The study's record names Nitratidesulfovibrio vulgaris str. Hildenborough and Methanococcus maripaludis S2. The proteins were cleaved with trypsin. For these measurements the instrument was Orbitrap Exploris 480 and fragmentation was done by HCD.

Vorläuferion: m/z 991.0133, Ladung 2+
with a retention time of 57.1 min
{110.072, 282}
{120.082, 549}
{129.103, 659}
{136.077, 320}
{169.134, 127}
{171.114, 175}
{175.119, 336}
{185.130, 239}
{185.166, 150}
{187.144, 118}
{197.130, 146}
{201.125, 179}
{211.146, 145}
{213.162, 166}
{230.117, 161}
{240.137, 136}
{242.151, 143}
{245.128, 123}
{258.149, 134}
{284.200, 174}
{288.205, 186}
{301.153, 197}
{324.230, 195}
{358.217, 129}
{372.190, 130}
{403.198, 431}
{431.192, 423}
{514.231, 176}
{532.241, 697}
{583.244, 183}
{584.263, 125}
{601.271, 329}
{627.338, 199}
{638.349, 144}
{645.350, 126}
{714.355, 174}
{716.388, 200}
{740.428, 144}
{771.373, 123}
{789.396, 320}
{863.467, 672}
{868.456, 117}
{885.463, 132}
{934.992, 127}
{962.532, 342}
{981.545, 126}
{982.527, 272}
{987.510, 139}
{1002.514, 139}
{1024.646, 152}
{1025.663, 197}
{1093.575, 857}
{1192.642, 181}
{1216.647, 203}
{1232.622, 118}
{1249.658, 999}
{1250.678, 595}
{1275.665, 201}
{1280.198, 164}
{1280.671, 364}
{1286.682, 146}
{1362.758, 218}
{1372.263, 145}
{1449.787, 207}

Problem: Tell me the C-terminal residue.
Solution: R (arginine).

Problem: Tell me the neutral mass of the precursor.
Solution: Neutral mass: 1980.012 Da; formula: (m/z − 1.00728) × 2.

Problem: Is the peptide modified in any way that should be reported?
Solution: Yes, record cyclisation to pyroglutamate on the N-terminus.

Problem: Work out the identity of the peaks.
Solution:
mz,ion
175.119,y1+
288.205,y2+
645.350,y5+
716.388,y6+
863.467,y7+
962.532,y8+
1093.575,y9+
1192.642,y10+
1249.658,y11+
1362.758,y12+
1449.787,y13+
431.192,b4+
532.241,b5+
627.338,y5-H2O+
1232.622,y11-NH3+
514.231,b5-H2O+
601.271,b6-H2O+
714.355,b7-H2O+
771.373,b8-H2O+
403.198,a4+
171.114,LG internal
185.166,VL-CO internal
201.125,VT internal
213.162,VL internal
120.082,imm(F)
136.077,imm(Y)

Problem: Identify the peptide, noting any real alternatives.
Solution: (-17.03)-QYGVTSLGVMVFAEEVLR
ID confidence: 99%

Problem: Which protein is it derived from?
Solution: Glu/Leu/Phe/Val dehydrogenase family protein (DVU_0964, Q72DG5, Nitratidesulfovibrio vulgaris), residues 602 to 619.

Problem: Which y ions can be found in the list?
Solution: y1, y2, y5, y6, y7, y8, y9, y10, y11, y12 and y13.

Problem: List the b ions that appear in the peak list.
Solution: b4 and b5.

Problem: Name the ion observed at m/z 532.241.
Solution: The m/z 532.241 peak is b5+, meaning the first 5 residues (QYGVT), charge 1+.